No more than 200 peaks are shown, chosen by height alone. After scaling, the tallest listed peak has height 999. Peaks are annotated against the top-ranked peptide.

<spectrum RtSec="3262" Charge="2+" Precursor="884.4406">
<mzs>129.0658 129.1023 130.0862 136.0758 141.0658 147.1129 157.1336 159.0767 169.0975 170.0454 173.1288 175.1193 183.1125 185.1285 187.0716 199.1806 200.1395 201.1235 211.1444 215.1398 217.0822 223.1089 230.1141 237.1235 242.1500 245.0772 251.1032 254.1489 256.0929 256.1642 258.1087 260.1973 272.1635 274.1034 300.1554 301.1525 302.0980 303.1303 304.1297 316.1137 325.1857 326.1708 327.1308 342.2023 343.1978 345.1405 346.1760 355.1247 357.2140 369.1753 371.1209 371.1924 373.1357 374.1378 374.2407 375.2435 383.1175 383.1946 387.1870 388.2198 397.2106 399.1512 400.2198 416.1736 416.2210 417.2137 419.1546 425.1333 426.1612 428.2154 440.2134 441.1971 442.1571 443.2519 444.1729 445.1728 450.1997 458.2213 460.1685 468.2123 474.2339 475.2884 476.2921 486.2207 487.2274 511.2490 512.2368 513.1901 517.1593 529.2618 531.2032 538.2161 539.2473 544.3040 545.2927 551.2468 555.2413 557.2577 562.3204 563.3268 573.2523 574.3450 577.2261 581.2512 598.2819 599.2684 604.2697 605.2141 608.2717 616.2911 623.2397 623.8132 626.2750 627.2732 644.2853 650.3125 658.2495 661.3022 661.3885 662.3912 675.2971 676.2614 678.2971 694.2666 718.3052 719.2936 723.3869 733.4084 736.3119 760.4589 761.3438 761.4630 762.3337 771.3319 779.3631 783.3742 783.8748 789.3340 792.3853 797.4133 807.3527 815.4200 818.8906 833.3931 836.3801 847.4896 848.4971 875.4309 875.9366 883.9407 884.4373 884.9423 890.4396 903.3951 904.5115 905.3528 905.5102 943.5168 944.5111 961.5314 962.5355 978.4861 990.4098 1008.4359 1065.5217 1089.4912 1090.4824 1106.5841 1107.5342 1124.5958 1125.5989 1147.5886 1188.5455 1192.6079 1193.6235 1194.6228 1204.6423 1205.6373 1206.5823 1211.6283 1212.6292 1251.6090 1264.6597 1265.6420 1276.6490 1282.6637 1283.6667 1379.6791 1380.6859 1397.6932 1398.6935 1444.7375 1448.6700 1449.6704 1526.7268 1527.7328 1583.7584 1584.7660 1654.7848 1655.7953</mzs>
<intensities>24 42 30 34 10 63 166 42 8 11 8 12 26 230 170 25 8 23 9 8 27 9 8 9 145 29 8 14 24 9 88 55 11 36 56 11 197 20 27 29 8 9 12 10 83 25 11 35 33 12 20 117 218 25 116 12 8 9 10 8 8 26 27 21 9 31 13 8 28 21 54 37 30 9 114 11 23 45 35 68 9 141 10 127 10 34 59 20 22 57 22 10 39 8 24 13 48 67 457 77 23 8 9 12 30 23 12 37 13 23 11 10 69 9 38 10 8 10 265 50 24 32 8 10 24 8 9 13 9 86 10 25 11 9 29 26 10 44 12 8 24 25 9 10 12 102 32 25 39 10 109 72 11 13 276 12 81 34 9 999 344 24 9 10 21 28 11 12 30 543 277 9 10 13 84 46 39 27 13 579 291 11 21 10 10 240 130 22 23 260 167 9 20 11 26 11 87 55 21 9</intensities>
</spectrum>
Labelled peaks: 147.1129: y1 +K, 260.1973: y2 +L, 374.2407: y3 +N, 475.2884: y4 +T, 562.3204: y5 +S, 661.3885: y6 +V, 760.4589: y7 +V, 847.4896: y8 +S, 904.5115: y9 +G, 961.5314: y10 +G, 1124.5958: y11 +Y, 1211.6283: y12 +S, 1282.6637: y13 +A, 1397.6932: y14 +D, 1526.7268: y15 +Q(deam), 1583.7584: y16 +G, 792.3853: y16²⁺, 1654.7848: y17 +A, 185.1285: b2 +LA, 242.1500: b3 +G, 371.1924: b4 +Q(deam), 486.2207: b5 +D, 557.2577: b6 +A, 644.2853: b7 +S, 807.3527: b8 +Y, 1008.4359: b11 +GGS, 129.1023: y1-H2O, 130.0862: y1-NH3, 357.2140: y3-NH3, 544.3040: y5-H2O, 545.2927: y5-NH3, 943.5168: y10-H2O, 1106.5841: y11-H2O, 1193.6235: y12-H2O, 1264.6597: y13-H2O, 1265.6420: y13-NH3, 1379.6791: y14-H2O, 783.3742: y16-H2O²⁺, 818.8906: y17-H2O²⁺, 468.2123: b5-H2O, 539.2473: b6-H2O, 626.2750: b7-H2O, 990.4098: b11-H2O, 1089.4912: b12-H2O, 1188.5455: b13-H2O, 157.1336: a2, 343.1978: a4, 529.2618: a6, 616.2911: a7, 779.3631: a8, 875.4309: prec-H2O²⁺, 875.9366: prec-NH3²⁺, 884.4373: prec²⁺, 129.0658: int AG, 141.0658: int AS-H2O, 159.0767: int AS, 187.0716: int GQ(deam), 217.0822: int Q(deam)D-CO, 223.1089: int SY-CO, 245.0772: int Q(deam)D, 251.1032: int SY, 256.0929: int DAS-H2O, 258.1087: int AGQ(deam), 274.1034: int DAS, 301.1525: int GGSV, 302.0980: int GQ(deam)D, 303.1303: int STN, 316.1137: int Q(deam)DA, 373.1357: int AGQ(deam)D, 136.0758: immonium Y, 374.1378: int AGQ(deam)D+i, 375.2435: y3+i, 476.2921: y4+i, 487.2274: b5+i, 563.3268: y5+i, 627.2732: b7-H2O+i, 662.3912: y6+i, 761.4630: y7+i, 783.8748: y16-H2O²⁺+i, 848.4971: y8+i, 884.9423: prec²⁺+i, 905.5102: y9+i, 962.5355: y10+i, 1125.5989: y11+i, 1194.6228: y12-H2O+i, 1212.6292: y12+i, 1283.6667: y13+i, 1380.6859: y14-H2O+i, 1398.6935: y14+i, 1527.7328: y15+i, 1584.7660: y16+i, 1655.7953: y17+i
Candidate: LAGQ(deam)DASYGGSVVSTNLK
Chance of being right: 99%
Could also be: nothing close
Elemental formula: C75H122N20O29
Precursor mass error: -1.1 ppm
Share of listed intensity explained: 82%
Observed mass: 1766.867 Da

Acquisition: Source species: Methylocystis hydrogenophila. The sample: strain: SC2; material: cells. Protein digestion was performed with trypsin. MS/MS acquired on Q Exactive.